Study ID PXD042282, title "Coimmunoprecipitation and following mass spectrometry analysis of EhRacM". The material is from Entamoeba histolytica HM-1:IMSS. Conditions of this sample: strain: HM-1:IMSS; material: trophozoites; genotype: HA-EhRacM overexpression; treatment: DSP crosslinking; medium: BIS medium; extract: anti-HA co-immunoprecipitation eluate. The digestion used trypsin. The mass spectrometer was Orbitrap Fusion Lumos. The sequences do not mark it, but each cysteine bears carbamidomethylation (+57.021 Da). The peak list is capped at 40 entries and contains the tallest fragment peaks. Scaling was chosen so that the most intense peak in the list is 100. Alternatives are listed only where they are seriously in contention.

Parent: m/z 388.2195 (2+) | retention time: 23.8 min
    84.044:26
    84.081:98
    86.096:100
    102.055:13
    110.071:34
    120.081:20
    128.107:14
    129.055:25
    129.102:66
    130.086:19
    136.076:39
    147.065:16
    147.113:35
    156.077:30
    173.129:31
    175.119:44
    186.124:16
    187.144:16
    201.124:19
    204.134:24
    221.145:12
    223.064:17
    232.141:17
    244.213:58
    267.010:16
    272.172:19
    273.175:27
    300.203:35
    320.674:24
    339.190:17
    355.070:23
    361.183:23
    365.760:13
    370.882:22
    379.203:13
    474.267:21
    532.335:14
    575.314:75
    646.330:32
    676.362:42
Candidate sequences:
* VTTIEGR (99%)
Modifications: none | Monoisotopic mass: 774.4236 Da | Error: +1.1 ppm | Explained intensity: 34% | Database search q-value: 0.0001 | From protein: Sm protein B (EHI_060400, C4M6J5) | Neutral mass: 774.424 Da | Residues whose order the peaks leave open: none
Fragment annotation:
86.096: imm L/I
575.314: y5
175.119: y1
676.362: y6
173.129: a2
84.044: imm E-H2O
361.183: y3
474.267: y4
201.124: b2
232.141: y2
102.055: imm E